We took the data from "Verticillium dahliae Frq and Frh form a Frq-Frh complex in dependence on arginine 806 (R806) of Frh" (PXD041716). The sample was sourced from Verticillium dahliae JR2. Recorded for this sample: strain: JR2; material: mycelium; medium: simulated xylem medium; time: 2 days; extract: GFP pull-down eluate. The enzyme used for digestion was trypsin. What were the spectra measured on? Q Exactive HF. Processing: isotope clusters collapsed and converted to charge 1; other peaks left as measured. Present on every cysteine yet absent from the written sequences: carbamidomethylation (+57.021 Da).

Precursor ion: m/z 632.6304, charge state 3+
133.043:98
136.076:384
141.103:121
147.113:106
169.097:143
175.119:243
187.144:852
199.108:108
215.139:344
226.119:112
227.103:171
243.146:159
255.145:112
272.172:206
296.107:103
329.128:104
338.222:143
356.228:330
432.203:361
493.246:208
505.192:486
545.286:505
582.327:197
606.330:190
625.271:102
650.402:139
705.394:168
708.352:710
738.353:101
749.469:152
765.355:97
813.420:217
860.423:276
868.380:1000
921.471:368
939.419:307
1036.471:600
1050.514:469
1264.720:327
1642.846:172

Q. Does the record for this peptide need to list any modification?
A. No modification to report.

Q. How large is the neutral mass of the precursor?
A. First m/z − 1.00728, then × 3: 1894.869 Da.

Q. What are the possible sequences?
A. NKLPEYDPACYLCPR
Est. probability: 0.99

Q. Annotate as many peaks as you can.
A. 133.04 -> imm. C(cam), 136.08 -> imm. Y, 141.10 -> int. PA-CO, 169.10 -> int. PA, 175.12 -> y(1), 199.11 -> int. PE-CO, 226.12 -> b(2)-NH3, 227.10 -> int. PE, 243.15 -> b(2), 255.15 -> y(2)-NH3, 272.17 -> y(2), 329.13 -> int. PAC, 338.22 -> b(3)-H2O, 356.23 -> b(3), 432.20 -> y(3), 505.19 -> int. PEYD, 545.29 -> y(4), 582.33 -> b(5), 708.35 -> y(5), 860.42 -> b(7), 868.38 -> y(6), 939.42 -> y(7), 1036.47 -> y(8)